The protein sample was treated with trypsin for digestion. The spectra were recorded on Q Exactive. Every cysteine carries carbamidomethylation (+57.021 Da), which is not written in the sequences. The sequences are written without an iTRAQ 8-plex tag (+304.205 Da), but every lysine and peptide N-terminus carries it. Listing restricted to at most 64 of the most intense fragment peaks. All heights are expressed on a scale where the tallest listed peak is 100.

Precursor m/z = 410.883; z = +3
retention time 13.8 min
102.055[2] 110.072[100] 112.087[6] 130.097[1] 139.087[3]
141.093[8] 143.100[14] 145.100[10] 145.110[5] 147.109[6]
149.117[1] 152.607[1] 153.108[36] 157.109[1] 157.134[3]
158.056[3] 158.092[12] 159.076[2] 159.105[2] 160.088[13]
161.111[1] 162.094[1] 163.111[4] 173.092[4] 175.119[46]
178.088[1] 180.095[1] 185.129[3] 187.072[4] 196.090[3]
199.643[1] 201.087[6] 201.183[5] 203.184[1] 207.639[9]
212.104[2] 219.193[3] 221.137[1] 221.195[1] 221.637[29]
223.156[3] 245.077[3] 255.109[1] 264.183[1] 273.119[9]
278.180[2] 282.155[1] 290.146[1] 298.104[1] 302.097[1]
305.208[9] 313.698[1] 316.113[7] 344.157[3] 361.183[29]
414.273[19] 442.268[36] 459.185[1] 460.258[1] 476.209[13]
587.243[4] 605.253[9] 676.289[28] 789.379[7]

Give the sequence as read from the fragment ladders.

The precursor, m/z 410.883 with charge state 3+, has neutral mass 1229.627 Da.

y series, reading in from the C-terminus, initial value water plus a proton (19.018):
y1 175.119: +156.101 = R
y2 290.146: +115.027 = D
y3 361.183: +71.037 = A
y4 476.209: +115.026 = D
y5 605.253: +129.044 = E
y6 676.289: +71.036 = A
y7 789.379: +113.090 = L/I
Last y -> MH+ (whole peptide): 441.26 = H with the terminal +304.21

matched_peptide = HIAEDADR; calculated_mass = 1229.631 Da. The steps do not tell L from I, so the letters chosen there are not shown by the ladders.

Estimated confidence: very strong
Peak labels:
ion	m/z
imm(H)	110.072
y(1)	175.119
b(1)	442.268
b(1)^2	221.637
y(3)	361.183
y(6)	676.289
a(1)	414.273
y(4)	476.209
y(1)-NH3	158.092
y(5)	605.253
y(2)-NH3	273.119
int. AED	316.113
y(7)	789.379
int. AE	201.087
imm(R-NH3)	112.087
int. DA	187.072
y(5)-H2O	587.243
int. AE-CO	173.092
y(3)-NH3	344.157
int. IA-CO	157.134
int. ED	245.077
int. IA	185.129
b(2)^2	278.180
int. DA-CO	159.076
imm(E)	102.055
y(1)-H2O	157.109
y(4)-NH3	459.185
int. AED-H2O	298.104
int. DAD	302.097
b(3)^2	313.698
y(2)	290.146